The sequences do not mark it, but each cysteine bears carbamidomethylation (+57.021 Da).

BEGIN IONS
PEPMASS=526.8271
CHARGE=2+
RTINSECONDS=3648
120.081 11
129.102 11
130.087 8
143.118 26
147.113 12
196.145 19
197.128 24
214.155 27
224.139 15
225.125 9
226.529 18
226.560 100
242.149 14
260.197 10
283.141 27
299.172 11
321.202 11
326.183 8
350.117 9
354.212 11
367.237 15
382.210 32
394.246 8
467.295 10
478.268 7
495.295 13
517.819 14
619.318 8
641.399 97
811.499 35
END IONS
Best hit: QLGIPANVLK (99%)
Molecular formula: C48H85N13O13; Calculated monoisotopic mass: 1051.6390 Da; Error: +0.6 ppm; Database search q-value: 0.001; Precursor neutral mass: 1051.640 Da; Order taken from the database: Q1-L2, P5-V8
Fragment matches: y(1) = 147.113; y(2) = 260.197; y(6) = 641.399; y(6)^2 = 321.202; y(8) = 811.499; b(2) = 242.149; b(3) = 299.172; y(1)-18 = 129.102; y(1)-17 = 130.087; b(2)-18 = 224.139; b(2)-17 = 225.125; b(4)-18 = 394.246; a(2) = 214.155; precursor-18^2 = 517.819; internal PAN = 283.141; internal PANV = 382.210; internal PANVL = 495.295

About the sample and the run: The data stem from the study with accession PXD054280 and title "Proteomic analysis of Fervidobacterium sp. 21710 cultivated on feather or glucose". Proteins extracted by bead-beating, short SDS-PAGE migration, single band excised, cysteines alkylated, trypsin digestion; peptides analysed on Orbitrap Exploris 480 in data-dependent mode; spectral counting. Recorded for this sample: organism: Fervidobacterium sp; strain: DSM 21710; genome: CP126500. The proteins underwent trypsin digestion. Instrument for these spectra: Orbitrap Exploris 480.